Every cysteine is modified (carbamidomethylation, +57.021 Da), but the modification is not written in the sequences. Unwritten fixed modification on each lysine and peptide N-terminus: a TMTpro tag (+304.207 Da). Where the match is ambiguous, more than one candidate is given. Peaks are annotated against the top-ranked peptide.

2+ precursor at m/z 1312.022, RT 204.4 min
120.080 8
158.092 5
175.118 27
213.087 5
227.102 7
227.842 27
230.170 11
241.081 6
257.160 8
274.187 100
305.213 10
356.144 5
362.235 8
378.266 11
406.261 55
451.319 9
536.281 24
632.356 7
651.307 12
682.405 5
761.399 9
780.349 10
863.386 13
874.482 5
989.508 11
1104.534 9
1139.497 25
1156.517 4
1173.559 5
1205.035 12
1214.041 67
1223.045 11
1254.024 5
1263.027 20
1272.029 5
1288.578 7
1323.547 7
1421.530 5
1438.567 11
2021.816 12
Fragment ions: 175.118: y1 +R, 274.187: y2 +V, 536.281: y4 +FD, 651.307: y5 +D, 780.349: y6 +E, 406.261: b1 +T, 632.356: b3 +PE, 761.399: b4 +E, 874.482: b5 +L, 989.508: b6 +D, 1104.534: b7 +D, 158.092: y1-NH3, 257.160: y2-NH3, 863.386: y7-H3PO4, 1139.497: y9-H3PO4, 1421.530: y11-H3PO4, 1173.559: b8-H3PO4, 1288.578: b9-H3PO4, 378.266: a1, 1263.027: precursor-H3PO4²⁺, 227.102: int. PE, 356.144: int. PEE, 120.080: imm F, 305.213: cleaved tag
Peptide candidates:
  TPEELDDS(ph)DFET(ph)EDFDVR: 99%
Elemental formula: C99[13C]7H158N22[15N]2O49P2; Intensity explained: 66%; Bonds covered: 11 of 17; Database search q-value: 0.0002; Source protein: Catenin alpha-1 (CTNNA1, P35221); Protein positions: 634-651; Protein's organism: Homo sapiens; Observed mass: 2622.029 Da; Stretches of unproven order: P2-E3, S8-T12, F15-D16

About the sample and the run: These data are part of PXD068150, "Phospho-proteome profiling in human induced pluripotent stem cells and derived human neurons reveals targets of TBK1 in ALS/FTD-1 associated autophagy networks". Sample: Homo sapiens. Experimental condition: method: TMTpro 18-plex, Orbitrap HCD MS2. Proteolytic enzyme: trypsin. The peptide ions were fragmented by HCD.